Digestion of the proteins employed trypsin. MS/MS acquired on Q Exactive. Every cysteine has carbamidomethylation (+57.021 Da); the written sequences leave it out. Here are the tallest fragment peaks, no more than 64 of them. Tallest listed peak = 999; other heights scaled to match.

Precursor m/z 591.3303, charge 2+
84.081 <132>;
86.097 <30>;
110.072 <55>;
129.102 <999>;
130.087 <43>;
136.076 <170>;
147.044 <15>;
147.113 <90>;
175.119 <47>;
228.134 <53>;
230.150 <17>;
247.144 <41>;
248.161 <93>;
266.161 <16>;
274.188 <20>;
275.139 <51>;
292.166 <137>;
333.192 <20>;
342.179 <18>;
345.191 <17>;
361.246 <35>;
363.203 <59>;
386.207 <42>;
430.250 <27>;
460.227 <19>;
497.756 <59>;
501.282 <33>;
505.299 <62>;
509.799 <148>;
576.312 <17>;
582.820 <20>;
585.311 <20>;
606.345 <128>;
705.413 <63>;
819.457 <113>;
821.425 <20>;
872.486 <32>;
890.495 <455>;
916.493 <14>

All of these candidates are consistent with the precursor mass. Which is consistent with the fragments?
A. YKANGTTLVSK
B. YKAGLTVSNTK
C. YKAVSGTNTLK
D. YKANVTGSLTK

Answer: D

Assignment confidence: 0.99
Annotated peaks:
147.113: y(1) +K
248.161: y(2) +T
361.246: y(3) +L
505.299: y(5) +GS
606.345: y(6) +T
705.413: y(7) +V
819.457: y(8) +N
890.495: y(9) +A
509.799: y(10)^2 +K
292.166: b(2) +YK
363.203: b(3) +A
576.312: b(5) +NV
129.102: y(1)-H2O
130.087: y(1)-NH3
230.150: y(2)-H2O
872.486: y(9)-H2O
501.282: y(10)-NH3^2
275.139: b(2)-NH3
345.191: b(3)-H2O
916.493: b(9)-H2O
582.820: parent-NH3^2
84.081: immonium K-NH3
86.097: immonium L/I
136.076: immonium Y